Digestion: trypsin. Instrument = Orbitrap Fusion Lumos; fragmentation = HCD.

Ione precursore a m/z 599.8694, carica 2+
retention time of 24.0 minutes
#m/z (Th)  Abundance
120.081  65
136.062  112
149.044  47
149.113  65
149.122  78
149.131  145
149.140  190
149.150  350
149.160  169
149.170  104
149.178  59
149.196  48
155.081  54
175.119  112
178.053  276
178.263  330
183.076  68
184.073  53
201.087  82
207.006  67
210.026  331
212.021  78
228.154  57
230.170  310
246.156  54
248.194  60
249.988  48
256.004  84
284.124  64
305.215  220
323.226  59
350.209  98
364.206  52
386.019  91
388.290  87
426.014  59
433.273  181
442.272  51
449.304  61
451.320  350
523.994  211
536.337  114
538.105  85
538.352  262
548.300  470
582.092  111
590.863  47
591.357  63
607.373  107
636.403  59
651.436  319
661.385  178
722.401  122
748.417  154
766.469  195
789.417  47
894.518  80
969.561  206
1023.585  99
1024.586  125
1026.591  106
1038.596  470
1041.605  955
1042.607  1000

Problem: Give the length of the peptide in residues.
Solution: It contains 7 residues.

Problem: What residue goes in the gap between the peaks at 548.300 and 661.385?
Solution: They sit 113.085 apart, and that matches leucine or isoleucine (L/I) (residue mass 113.084).

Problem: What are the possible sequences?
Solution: RFFPISK[TMTpro], probability 0.85

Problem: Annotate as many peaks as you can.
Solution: imm(F) (120.081) | whole tag (305.215) | y1 (451.320) | y2 (538.352) | b4 (548.300) | precursor-18(2+) (590.863) | precursor-17(2+) (591.357) | y3 (651.436) | b5 (661.385) | b6 (748.417) | y6 (1042.607)